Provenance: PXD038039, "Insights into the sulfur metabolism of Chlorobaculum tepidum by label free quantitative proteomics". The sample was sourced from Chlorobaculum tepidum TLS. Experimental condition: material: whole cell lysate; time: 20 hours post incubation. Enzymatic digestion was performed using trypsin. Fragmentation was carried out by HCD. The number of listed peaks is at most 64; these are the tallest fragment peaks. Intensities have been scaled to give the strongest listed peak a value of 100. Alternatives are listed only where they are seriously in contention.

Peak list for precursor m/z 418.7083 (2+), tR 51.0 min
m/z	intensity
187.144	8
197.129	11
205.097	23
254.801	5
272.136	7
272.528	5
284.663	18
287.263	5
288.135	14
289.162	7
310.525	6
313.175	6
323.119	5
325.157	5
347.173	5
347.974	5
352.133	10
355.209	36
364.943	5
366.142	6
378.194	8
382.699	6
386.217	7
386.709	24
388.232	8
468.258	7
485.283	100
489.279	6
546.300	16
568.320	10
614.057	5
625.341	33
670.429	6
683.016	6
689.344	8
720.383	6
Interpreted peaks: y2 at 289.162, y3 at 388.232, y4 at 485.283, y6 at 689.344, b2 at 205.097, b3 at 352.133, y2-NH3 at 272.136, y4-NH3 at 468.258, y5-CH4SO at 568.320, y6-CH4SO at 625.341, b3-CH4SO at 288.135, parent-CH4SO 2+ at 386.709
Suggested sequence: FGM(ox)PVNR (secure)
Chemical formula: C36H57N11O10S; Error: +1.2 ppm; Explained intensity: 56%; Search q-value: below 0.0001; Protein match: Peptidyl-prolyl cis-trans isomerase SurA (surA, Q8KAA2); Location: 120-126